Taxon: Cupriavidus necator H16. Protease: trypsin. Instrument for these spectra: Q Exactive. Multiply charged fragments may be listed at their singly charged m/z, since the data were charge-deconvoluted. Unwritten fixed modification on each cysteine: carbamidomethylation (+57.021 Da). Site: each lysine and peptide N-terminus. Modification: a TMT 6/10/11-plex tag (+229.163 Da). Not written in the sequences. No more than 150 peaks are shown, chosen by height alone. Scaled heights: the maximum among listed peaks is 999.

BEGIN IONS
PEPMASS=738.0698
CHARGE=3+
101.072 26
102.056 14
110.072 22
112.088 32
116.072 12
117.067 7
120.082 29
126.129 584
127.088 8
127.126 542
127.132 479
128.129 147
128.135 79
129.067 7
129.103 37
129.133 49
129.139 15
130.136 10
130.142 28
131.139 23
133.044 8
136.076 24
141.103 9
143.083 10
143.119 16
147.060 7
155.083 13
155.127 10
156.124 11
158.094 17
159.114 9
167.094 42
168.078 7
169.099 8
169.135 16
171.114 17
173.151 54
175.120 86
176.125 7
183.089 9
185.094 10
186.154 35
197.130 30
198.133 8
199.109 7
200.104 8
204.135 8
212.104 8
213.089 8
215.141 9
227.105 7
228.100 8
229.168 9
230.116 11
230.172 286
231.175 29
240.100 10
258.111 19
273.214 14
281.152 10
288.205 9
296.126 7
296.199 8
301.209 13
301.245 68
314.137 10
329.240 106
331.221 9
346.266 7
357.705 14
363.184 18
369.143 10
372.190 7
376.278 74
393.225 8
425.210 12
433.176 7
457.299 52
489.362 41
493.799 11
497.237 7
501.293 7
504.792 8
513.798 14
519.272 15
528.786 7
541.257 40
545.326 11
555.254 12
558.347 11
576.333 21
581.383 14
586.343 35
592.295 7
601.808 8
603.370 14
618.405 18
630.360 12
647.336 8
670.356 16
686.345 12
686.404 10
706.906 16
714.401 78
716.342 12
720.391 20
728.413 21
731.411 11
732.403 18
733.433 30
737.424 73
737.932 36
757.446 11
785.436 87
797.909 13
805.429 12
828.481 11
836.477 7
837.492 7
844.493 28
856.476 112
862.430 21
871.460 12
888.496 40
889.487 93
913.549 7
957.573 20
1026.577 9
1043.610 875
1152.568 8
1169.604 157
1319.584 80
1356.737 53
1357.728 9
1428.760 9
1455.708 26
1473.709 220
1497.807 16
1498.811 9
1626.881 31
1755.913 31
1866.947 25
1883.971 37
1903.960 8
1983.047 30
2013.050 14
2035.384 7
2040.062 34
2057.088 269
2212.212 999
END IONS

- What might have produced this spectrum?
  {"VQEQAAPTDGPRDELK": "99%"}

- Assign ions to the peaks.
  - 101.072: imm. Q
- 102.056: imm. E
- 112.088: imm. R-NH3
- 126.129: tag reporter
- 127.126: tag reporter
- 127.132: tag reporter
- 128.129: tag reporter
- 128.135: tag reporter
- 129.133: tag reporter
- 129.139: tag reporter
- 130.136: tag reporter
- 130.142: tag reporter
- 131.139: tag reporter
- 230.172: intact tag
- 231.175: intact tag 13C
- 296.126: int PTD-H2O
- 301.245: a1
- 314.137: int PTD
- 329.240: b1
- 376.278: y1
- 457.299: b2
- 489.362: y2
- 493.799: y6^2+
- 513.798: y7-NH3^2+
- 558.347: a3
- 586.343: b3
- 618.405: y3
- 670.356: y10-NH3^2+
- 686.404: a4
- 714.401: b4
- 732.403: prec-NH3^3+
- 733.433: y4
- 757.446: a5
- 785.436: b5
- 797.909: b13^2+
- 805.429: y13-NH3^2+
- 828.481: a6
- 856.476: b6
- 862.430: b14^2+
- 1026.577: y7-NH3
- 1043.610: y7
- 1169.604: b9
- 1356.737: y10
- 1626.881: y13
- 1755.913: y14
- 1866.947: y15-NH3
- 1883.971: y15
- 2212.212: prec

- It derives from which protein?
  Pilus assembly protein FimV (fimV, Q0K8H2), residues 341 to 356.

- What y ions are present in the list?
  y1, y2, y3, y4, y6, y7, y10, y13, y14 and y15.

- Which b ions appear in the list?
  b1, b2, b3, b4, b5, b6, b9, b13 and b14.